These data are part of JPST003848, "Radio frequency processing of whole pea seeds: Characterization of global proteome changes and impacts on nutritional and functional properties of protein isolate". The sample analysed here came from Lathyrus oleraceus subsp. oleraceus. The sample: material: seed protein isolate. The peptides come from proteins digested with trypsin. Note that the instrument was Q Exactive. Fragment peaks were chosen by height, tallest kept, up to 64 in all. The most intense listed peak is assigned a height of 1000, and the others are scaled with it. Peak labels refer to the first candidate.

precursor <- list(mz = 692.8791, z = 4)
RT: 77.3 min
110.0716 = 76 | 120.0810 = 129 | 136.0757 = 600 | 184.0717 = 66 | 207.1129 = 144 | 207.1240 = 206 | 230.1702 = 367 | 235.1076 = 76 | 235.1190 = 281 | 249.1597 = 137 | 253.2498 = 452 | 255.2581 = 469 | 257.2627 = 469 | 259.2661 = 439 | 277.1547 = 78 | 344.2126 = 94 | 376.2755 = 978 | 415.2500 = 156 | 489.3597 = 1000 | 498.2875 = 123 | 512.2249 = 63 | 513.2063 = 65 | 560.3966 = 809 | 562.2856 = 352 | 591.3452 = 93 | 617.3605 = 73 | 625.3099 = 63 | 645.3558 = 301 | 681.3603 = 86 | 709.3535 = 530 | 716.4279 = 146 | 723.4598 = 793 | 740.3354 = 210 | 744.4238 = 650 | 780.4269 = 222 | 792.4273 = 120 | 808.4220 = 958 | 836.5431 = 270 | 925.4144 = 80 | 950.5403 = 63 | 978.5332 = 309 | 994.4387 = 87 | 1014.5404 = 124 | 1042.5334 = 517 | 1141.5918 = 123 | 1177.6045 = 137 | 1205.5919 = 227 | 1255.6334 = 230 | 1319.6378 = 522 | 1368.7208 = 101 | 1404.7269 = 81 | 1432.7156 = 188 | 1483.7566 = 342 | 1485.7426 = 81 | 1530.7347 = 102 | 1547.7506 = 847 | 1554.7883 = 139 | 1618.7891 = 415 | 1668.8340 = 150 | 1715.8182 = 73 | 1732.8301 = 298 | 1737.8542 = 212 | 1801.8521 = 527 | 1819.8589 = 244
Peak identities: y1 376.2755, y2 489.3597, y3 560.3966, y4 723.4598, y5 836.5431, b1 344.2126, b2 415.2500, b3 562.2856, b4 709.3535, b5 808.4220, b7 1042.5334, b8 1205.5919, b9 1319.6378, b10 1432.7156, b11 1547.7506, b12 1618.7891, b13 1732.8301, b14 1819.8589, y11-H2O++ 716.4279, b3-CH4SO 498.2875, b4-CH4SO 645.3558, b5-CH4SO 744.4238, b7-CH4SO 978.5332, b8-CH4SO 1141.5918, b9-CH4SO 1255.6334, b10-CH4SO 1368.7208, b11-CH4SO 1483.7566, b11-NH3 1530.7347, b12-CH4SO 1554.7883, b13-CH4SO 1668.8340, b13-NH3 1715.8182, b14-H2O 1801.8521, a4 681.3603, a5 780.4269, a7 1014.5404, a8 1177.6045, a10 1404.7269, int. YA-CO 207.1129, int. PH-CO 207.1240, int. YA 235.1076, int. PH 235.1190, int. IY-CO 249.1597, int. IY 277.1547, int. PHYN 512.2249, int. PHYNL 625.3099, int. PHYNLN[Deamidated] 740.3354, Imm-H 110.0716, Imm-F 120.0810, Imm-Y 136.0757, tag ion 230.1702
Match: [TMT6plex]-NAM[Oxidation]FVPHYNLN[Deamidated]ANSIIYALK[TMT6plex] (moderate, 70%); or [TMT6plex]-NAM[Oxidation]FVPHYNLNAN[Deamidated]SIIYALK[TMT6plex] (very weak, 20%)
Neutral mass: 2767.487 Da